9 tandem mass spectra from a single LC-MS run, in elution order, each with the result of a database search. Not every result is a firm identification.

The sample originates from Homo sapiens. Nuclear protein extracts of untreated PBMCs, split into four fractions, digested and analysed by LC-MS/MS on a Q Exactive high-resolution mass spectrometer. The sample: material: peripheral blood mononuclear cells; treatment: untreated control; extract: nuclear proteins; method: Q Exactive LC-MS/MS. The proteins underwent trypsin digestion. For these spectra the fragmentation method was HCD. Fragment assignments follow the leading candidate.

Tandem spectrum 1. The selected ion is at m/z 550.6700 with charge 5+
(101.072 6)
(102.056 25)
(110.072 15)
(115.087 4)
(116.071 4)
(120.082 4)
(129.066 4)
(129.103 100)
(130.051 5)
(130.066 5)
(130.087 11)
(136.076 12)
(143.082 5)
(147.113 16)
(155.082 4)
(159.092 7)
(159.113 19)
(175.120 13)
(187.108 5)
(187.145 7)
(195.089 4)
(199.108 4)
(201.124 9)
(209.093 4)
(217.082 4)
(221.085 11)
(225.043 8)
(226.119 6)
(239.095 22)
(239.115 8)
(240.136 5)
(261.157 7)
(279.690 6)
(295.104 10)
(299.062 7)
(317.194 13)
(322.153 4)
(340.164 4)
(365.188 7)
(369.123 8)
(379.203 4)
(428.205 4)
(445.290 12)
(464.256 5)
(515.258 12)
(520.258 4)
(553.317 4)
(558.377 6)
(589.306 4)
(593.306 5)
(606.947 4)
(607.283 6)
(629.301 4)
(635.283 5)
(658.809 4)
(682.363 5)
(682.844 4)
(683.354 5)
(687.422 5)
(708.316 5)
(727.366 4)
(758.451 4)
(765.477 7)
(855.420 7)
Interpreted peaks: 175.120 y1 +R, 317.194 y3 +AA, 445.290 y4 +K, 558.377 y5 +I, 279.690 y5++, 687.422 y6 +E, 758.451 y7 +A, 515.258 b4, 629.301 b5 +N, 379.203 b6++ +K, 658.809 b11++, 428.205 b7-NH3++, 102.056 immonium E
Candidate sequences:
1. KRDDNKDIDSEKEAAM[Oxidation]EAEIKAAR (0.90)

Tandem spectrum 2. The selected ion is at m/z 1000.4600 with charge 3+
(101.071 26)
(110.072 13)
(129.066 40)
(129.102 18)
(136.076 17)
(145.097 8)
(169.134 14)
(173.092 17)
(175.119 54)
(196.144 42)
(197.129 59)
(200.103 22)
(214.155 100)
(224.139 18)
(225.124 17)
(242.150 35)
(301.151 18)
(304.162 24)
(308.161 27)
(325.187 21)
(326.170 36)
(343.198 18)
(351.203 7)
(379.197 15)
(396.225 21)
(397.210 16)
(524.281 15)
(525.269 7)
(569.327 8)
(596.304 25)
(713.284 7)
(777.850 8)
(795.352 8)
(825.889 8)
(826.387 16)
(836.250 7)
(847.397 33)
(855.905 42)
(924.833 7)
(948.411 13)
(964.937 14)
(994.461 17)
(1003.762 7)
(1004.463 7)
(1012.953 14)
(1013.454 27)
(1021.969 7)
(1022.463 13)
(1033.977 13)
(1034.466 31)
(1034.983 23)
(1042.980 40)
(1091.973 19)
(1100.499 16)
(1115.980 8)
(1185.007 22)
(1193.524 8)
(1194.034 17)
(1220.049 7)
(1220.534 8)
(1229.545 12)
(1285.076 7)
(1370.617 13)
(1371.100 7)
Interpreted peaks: 175.119 y1 +R, 304.162 y2 +E, 855.905 y13++, 1042.980 y17++, 1100.499 y18++ +D, 1193.524 y19++ +W, 242.150 b2 +QI, 343.198 b3 +T, 847.397 y13-NH3++, 1033.977 y17-H2O++, 1034.466 y17-NH3++, 1091.973 y18-NH3++, 1185.007 y19-NH3++, 1220.049 y20-H2O++, 1220.534 y20-NH3++, 1370.617 y23-NH3++, 224.139 b2-H2O, 225.124 b2-NH3, 325.187 b3-H2O, 326.170 b3-NH3, 396.225 b4-H2O, 397.210 b4-NH3, 524.281 b5-H2O, 525.269 b5-NH3, 596.304 b6-NH3, 101.071 a1, 214.155 a2, 994.461 precursor-NH3+++, 145.097 int TA-CO, 173.092 int TA, 200.103 int AQ, 301.151 int TAQ, 136.076 immonium Y, 1194.034 y19++ M+1
Candidate sequences:
1. QITAQAWDGTTDYQVEETSREREER isolated at M+1 (0.65)
2. QITAQ[Deamidated]AWDGTTDYQVEETSREREER (0.25)

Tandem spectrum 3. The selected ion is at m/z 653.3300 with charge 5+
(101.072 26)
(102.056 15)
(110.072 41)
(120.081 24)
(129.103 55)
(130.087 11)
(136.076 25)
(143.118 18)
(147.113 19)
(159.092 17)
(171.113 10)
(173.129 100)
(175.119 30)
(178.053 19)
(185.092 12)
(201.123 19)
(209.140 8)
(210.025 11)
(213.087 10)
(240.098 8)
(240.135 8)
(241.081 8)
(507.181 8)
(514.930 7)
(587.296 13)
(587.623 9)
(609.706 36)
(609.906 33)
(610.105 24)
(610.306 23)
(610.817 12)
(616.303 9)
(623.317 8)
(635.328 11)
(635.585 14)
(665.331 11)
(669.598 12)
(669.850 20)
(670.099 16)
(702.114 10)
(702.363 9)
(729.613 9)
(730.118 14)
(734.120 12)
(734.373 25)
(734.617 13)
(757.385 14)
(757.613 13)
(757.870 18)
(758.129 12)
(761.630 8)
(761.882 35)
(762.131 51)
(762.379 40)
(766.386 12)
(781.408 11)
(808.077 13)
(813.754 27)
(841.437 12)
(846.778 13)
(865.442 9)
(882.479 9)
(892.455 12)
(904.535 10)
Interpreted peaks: 175.119 y1 +R, 757.385 y19+++, 201.123 b2 +SL, 173.129 a2, 101.072 immonium Q, 102.056 immonium E, 110.072 immonium H
Candidate sequences:
1. SLQEEHVAVAQLREEAERRAQ[Deamidated]QQAEAER (0.15)
2. SLQEEHVAVAQ[Deamidated]LREEAERRAQQQAEAER (0.10)
3. SLQ[Deamidated]EEHVAVAQLREEAERRAQQQAEAER (0.10)
4. SLQEEHVAVAQLREEAERRAQQ[Deamidated]QAEAER (0.10)

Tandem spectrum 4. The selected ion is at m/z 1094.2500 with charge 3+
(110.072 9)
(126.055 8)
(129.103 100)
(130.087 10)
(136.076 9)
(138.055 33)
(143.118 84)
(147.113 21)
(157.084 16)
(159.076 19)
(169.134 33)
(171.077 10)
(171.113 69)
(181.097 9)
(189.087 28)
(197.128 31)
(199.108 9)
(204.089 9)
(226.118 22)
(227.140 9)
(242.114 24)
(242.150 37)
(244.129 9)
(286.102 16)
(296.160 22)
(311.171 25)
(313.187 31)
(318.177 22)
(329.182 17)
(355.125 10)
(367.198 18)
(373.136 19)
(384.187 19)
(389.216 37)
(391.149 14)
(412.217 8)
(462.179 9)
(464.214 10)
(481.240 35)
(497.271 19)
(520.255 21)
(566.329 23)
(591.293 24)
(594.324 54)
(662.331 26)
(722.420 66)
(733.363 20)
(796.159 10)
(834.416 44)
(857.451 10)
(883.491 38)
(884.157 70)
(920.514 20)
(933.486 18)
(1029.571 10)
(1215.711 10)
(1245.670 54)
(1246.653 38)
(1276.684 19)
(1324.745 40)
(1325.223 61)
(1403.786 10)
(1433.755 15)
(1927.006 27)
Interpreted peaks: 147.113 y1 +K, 318.177 y3 +GN, 389.216 y4 +A, 520.255 y5 +M, 591.293 y6 +A, 662.331 y7 +A, 733.363 y8 +A, 834.416 y9 +T, 933.486 y10 +V, 1245.670 y13 +PSK, 1433.755 y15 +ST, 171.113 b2 +GI, 242.150 b3 +A, 329.182 b4 +S, 129.103 y1-H2O, 130.087 y1-NH3, 244.129 y2-NH3, 311.171 b4-H2O, 412.217 b5-H2O, 143.118 a2, 296.160 int PPT, 313.187 int PSK, 367.198 int PPTA, 384.187 int PTAN, 391.149 int STSD, 481.240 int PPTAN, 497.271 int PTANI, 594.324 int PPTANI
Candidate sequences:
1. GIASTSDPPTANIKPTPVVSTPSKVTAAAMAGNK isolated at M+1 (0.80)
2. GIASTSDPPTAN[Deamidated]IKPTPVVSTPSKVTAAAMAGNK (0.10)

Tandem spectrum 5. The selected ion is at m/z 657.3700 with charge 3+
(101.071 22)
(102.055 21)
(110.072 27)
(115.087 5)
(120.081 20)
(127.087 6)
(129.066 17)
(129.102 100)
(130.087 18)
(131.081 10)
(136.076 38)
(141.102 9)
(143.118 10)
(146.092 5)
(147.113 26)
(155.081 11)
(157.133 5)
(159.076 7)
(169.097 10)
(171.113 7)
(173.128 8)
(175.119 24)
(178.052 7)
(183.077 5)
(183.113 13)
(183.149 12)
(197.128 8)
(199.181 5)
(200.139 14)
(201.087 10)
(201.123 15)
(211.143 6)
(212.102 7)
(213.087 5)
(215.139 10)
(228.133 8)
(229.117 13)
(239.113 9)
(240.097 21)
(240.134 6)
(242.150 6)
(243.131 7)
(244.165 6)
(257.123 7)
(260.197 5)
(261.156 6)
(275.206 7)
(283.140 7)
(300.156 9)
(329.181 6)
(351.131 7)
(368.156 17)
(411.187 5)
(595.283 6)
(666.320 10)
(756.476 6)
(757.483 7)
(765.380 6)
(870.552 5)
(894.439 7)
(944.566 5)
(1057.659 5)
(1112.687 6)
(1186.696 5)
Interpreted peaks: 147.113 y1 +K, 275.206 y2 +K, 944.566 y8, 1057.659 y9 +L, 1186.696 y10 +E, 257.123 b2 +QQ, 129.102 y1-H2O, 130.087 y1-NH3, 239.113 b2-H2O, 240.097 b2-NH3, 368.156 b3-NH3, 595.283 b5-H2O, 666.320 b6-H2O, 765.380 b7-H2O, 894.439 b8-H2O, 101.071 a1, 300.156 int VEA, 329.181 int EAK, 102.055 immonium E
Candidate sequences:
1. QQQVEAVELEAKEVLKK isolated at M+1 (0.90)

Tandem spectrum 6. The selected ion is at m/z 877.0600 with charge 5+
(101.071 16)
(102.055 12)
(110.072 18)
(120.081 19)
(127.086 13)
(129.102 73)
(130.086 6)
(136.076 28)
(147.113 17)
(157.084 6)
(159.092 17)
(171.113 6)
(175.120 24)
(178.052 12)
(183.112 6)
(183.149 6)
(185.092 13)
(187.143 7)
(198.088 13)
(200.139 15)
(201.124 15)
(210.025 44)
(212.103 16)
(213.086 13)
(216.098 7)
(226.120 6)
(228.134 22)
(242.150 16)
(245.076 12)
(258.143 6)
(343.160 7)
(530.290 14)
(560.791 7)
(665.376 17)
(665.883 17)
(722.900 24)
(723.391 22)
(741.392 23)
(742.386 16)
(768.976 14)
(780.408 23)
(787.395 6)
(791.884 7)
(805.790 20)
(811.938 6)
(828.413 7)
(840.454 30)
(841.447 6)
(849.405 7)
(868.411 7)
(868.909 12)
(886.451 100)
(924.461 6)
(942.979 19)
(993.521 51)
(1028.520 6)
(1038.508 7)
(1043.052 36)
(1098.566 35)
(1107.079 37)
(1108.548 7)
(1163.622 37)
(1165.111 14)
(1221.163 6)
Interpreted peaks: 175.120 y1 +R, 665.376 y11++, 722.900 y12++ +D, 780.408 y13++ +D, 886.451 y15++ +PD, 942.979 y16++ +I, 993.521 y17++ +T, 1043.052 y18++ +V, 1107.079 y19++ +Q, 1163.622 y20++ +I, 530.290 b5, 741.392 b7 +PN, 840.454 b8 +V, 1098.566 y19-NH3++, 723.391 b7-H2O, 1038.508 b10-NH3, 791.884 b16-NH3++, 849.405 b17-NH3++, 183.112 int VT-H2O, 185.092 int SP, 198.088 int NT-H2O, 200.139 int KA, 201.124 int VT, 212.103 int PN, 213.086 int PD, 216.098 int NT, 228.134 int IN, 242.150 int IQ, 245.076 int ED, 258.143 int EK, 343.160 int DLN, 101.071 immonium Q, 102.055 immonium E, 665.883 y11++ M+1
Candidate sequences:
1. KINSSPNVNTTASGVEDLNIIQVTIPDDDNERLSKVEKAR isolated at M+1 (0.85)

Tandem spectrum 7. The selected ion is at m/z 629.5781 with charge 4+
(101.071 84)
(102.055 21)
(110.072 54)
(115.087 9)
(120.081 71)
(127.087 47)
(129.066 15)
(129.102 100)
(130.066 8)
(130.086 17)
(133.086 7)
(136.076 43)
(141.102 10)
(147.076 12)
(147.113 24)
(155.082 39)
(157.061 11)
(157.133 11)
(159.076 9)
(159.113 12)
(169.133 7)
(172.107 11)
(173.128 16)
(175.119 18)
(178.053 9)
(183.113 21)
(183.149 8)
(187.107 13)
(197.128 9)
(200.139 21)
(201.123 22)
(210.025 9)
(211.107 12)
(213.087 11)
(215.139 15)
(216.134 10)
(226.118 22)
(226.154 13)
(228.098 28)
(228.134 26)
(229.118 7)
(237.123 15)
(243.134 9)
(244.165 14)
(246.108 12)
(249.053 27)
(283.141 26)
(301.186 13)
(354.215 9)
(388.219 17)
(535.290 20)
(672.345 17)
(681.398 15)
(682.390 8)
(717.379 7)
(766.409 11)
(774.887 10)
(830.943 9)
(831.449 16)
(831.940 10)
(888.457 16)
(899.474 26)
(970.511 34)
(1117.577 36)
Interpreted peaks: 147.113 y1 +K, 244.165 y2 +P, 301.186 y3 +G, 388.219 y4 +S, 535.290 y5 +F, 672.345 y6 +H, 899.474 y9 +GGL, 970.511 y10 +A, 1117.577 y11 +F, 717.379 y14++ +TSK, 774.887 y15++ +D, 888.457 y17++ +NL, 155.082 b2 +GP, 283.141 b3 +Q, 129.102 y1-H2O, 130.086 y1-NH3, 226.154 y2-H2O, 127.087 a2, 228.098 int SSA-H2O, 228.134 int GGL, 246.108 int SSA, 101.071 immonium Q, 110.072 immonium H, 120.081 immonium F
Candidate sequences:
1. GPQVSSALNLDTSKFAGGLHFSGPK (0.99)

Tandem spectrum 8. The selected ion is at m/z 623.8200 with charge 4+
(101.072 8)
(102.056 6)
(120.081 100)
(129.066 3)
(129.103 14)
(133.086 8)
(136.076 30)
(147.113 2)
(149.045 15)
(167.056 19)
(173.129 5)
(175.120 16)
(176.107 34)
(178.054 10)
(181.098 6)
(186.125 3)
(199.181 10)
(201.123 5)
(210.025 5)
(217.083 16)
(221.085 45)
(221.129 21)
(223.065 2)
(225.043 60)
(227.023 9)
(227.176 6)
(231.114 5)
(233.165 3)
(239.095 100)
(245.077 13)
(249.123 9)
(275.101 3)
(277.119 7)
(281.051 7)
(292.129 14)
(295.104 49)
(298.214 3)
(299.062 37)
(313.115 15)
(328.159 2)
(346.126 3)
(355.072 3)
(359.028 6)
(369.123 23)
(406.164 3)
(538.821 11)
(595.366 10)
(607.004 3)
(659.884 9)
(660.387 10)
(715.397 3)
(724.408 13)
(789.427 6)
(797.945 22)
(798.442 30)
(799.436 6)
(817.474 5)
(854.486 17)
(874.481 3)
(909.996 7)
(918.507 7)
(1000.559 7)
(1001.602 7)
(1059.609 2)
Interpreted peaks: 175.120 y1 +R, 538.821 y10++, 595.366 y11++ +L, 659.884 y12++ +E, 724.408 y13++ +E, 797.945 y14++ +F, 854.486 y15++ +L, 918.507 y16++ +Q, 249.123 b2 +FT, 817.474 y7-NH3, 874.481 y8-NH3, 1001.602 y9-H2O, 1059.609 y10-NH3, 715.397 y13-H2O++, 789.427 y14-NH3++, 909.996 y16-NH3++, 231.114 b2-H2O, 221.129 a2, 346.126 int TDE, 406.164 int FEE, 101.072 immonium Q, 102.056 immonium E, 120.081 immonium F, 136.076 immonium Y, 660.387 y12++ M+1, 798.442 y14++ M+1
Candidate sequences:
1. FTDEYQLFEELGKGAFSVVRR isolated at M+1 (0.90)

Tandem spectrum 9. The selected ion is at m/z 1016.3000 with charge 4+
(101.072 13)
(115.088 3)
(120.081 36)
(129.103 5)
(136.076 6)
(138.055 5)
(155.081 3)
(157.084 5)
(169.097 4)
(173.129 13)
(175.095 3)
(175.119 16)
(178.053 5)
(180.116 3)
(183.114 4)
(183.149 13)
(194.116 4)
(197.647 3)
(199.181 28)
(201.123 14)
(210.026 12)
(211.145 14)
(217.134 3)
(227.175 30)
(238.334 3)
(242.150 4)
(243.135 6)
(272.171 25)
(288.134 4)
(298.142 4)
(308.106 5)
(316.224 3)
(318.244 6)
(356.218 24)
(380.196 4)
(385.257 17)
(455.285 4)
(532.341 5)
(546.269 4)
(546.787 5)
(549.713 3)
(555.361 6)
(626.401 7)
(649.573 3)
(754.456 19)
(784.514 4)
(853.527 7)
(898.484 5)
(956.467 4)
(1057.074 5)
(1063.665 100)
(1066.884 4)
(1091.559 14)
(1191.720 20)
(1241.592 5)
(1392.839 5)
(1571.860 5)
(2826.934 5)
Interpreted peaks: 175.119 y1 +R, 272.171 y2 +P, 385.257 y3 +L, 555.361 y5 +AV, 626.401 y6 +A, 754.456 y7 +Q, 853.527 y8 +V, 1063.665 y10 +PL, 532.341 y10++, 1191.720 y11 +Q, 227.175 b2 +LL, 356.218 b3 +E, 455.285 b4 +V, 199.181 a2, 155.081 int PG, 173.129 int SL-CO, 183.114 int SL-H2O, 183.149 int PL-CO, 201.123 int SL, 211.145 int PL, 242.150 int QL, 243.135 int LE, 308.106 int C[Carbamidomethyl]F, 101.072 immonium Q, 120.081 immonium F, 136.076 immonium Y
Candidate sequences:
1. LLEVSPGPQLAQHVYPFSSLQC[Carbamidomethyl]FASLQPLVQAAVLPR isolated at M+1 (0.90)